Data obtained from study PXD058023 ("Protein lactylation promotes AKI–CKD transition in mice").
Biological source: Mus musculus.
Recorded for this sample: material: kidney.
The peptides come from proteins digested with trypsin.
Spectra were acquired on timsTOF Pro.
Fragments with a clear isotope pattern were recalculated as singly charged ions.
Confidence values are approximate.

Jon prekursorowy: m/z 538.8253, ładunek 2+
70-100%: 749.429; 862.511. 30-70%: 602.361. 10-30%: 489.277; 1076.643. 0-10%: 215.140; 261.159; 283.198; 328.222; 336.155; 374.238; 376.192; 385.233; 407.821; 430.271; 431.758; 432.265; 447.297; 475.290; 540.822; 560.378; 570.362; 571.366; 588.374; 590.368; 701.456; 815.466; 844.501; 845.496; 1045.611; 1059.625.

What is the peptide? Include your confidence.
TILFLLSNR (prob. 0.99)

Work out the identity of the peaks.
y3 +SNR	376.192
y4 +L	489.277
y5 +L	602.361
y6 +F	749.429
y7 +L	862.511
y7++	431.758
b2 +TI	215.140
b3 +L	328.222
b4 +F	475.290
b5 +L	588.374
b6 +L	701.456
y7-H2O	844.501
b5-H2O	570.362
a4	447.297
a5	560.378
p	1076.643
int(LF)	261.159

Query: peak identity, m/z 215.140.
The peak at m/z 215.140 is assigned to b2, which represents the first 2 residues (TI), charge 1+.

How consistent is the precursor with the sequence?
Theoretical m/z 538.8268; mass error -2.7 ppm.